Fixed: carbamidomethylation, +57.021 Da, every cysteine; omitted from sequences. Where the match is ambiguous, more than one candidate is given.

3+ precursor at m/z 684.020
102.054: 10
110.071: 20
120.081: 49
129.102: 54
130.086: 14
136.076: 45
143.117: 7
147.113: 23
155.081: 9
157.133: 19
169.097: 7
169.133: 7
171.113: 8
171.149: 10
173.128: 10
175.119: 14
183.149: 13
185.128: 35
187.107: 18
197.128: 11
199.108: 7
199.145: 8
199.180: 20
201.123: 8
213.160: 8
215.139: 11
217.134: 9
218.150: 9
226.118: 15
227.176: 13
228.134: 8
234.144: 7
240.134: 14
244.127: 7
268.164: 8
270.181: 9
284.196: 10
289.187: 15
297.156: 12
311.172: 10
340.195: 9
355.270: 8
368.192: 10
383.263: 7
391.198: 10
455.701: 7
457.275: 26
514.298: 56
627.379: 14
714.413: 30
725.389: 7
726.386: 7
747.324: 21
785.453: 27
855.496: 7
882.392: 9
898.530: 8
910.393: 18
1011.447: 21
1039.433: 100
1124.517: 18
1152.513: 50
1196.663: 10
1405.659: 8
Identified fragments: 147.113 (y1); 218.150 (y2); 289.187 (y3); 457.275 (y5); 514.298 (y6); 627.379 (y7); 714.413 (y8); 785.453 (y9); 898.530 (y10); 747.324 (b6); 910.393 (b7); 455.701 (b7(2+)); 1039.433 (b8); 1152.513 (b9); 129.102 (y1-18); 130.086 (y1-17); 201.123 (y2-17); 1405.659 (b12-18); 187.107 (a2); 882.392 (a7); 1124.517 (a9); 143.117 (internal LG-28); 155.081 (internal GP); 157.133 (internal LA-28); 169.097 (internal PA); 171.113 (internal LG); 185.128 (internal LA); 199.180 (internal LL-28); 226.118 (internal GPA); 227.176 (internal LL); 240.134 (internal PAA); 268.164 (internal LGP); 297.156 (internal GPAA); 311.172 (internal PAAA); 102.054 (immonium E); 136.076 (immonium Y)
Call: DVMRMNYELLASLGPAAAK
Est. probability: 99%
Elemental formula: C89H148N24O27S2; Calculated monoisotopic mass: 2049.0387 Da; Explained intensity: 71%; Bond coverage: 12 of 18; Measured neutral mass: 2049.038 Da; Order taken from the database: D1-N6, P15-A16

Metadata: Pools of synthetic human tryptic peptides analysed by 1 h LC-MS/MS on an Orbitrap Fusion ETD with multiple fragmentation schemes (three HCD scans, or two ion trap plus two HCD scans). Sample details: run type: standard. Precursor fragmentation: HCD. These are synthetic peptides, not a digest.